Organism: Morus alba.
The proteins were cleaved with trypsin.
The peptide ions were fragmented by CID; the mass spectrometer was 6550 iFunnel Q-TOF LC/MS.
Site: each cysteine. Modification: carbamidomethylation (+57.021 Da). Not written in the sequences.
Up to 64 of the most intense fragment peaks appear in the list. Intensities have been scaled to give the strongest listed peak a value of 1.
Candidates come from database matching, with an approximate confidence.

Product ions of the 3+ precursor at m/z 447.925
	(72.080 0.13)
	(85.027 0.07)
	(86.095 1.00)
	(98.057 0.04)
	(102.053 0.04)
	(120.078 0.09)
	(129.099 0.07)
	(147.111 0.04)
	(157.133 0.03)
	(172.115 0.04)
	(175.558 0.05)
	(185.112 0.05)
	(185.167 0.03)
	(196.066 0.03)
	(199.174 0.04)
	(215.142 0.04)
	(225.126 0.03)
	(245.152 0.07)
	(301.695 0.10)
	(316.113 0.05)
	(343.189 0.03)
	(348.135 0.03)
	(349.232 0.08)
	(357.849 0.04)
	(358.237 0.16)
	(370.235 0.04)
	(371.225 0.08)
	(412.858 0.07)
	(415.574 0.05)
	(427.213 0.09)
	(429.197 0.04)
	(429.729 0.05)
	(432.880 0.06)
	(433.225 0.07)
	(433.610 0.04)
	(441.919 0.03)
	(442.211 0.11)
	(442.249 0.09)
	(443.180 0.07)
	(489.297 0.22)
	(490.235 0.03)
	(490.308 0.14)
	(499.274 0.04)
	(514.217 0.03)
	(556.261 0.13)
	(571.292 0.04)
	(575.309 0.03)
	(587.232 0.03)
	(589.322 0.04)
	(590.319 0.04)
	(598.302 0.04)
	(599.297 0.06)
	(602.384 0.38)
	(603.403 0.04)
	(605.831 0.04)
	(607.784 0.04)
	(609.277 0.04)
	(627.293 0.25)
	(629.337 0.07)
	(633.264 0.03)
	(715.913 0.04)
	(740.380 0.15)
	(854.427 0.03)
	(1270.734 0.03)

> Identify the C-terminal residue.
Lysine (K).

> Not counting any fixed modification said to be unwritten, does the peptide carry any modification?
No modification to report.

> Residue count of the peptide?
The peptide is 12 residues long.

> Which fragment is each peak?
147.111 -> y1 +K; 489.297 -> y4 +TQI; 245.152 -> y4 2+; 602.384 -> y5 +L; 301.695 -> y5 2+; 358.237 -> y6 2+ +L; 427.213 -> b4; 556.261 -> b5 +E; 627.293 -> b6 +A; 740.380 -> b7 +L; 371.225 -> y3-NH3; 349.232 -> y6-H2O 2+; 605.831 -> y11-H2O 2+; 609.277 -> b6-H2O; 599.297 -> a6; 441.919 -> precursor-H2O 3+; 442.249 -> precursor-NH3 3+; 316.113 -> int DEA; 429.197 -> int DEAL; 86.095 -> immonium L/I; 102.053 -> immonium E

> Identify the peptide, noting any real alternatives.
LPTDEALLTQIK - 99%